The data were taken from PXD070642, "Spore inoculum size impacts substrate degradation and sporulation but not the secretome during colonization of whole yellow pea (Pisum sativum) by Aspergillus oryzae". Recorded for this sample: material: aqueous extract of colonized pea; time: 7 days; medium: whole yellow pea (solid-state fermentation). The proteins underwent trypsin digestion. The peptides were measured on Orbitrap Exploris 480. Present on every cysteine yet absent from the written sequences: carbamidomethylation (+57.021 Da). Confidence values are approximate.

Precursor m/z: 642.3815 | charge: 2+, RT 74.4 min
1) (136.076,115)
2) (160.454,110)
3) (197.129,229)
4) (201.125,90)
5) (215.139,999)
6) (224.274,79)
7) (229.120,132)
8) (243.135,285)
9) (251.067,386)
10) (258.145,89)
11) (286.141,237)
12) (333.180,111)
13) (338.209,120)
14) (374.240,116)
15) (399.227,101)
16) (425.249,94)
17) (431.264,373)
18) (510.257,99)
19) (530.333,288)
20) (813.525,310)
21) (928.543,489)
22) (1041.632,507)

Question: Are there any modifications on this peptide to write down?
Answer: Nope.

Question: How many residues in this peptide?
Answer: The peptide is 12 residues long.

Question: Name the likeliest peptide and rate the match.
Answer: {"EILDGLLVGNLK": "firm, 99%"}

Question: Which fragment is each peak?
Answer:
374.240 y3
431.264 y4
530.333 y5
813.525 y8
928.543 y9
1041.632 y10
243.135 b2
338.209 b3-H2O
510.257 b5-H2O
215.139 a2
201.125 internal LD-CO
229.120 internal LD
286.141 internal LDG
399.227 internal ILDG

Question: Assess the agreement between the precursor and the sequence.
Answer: The calculated value is m/z 642.3821, and the resulting error is -0.9 ppm.

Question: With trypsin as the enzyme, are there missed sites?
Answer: None.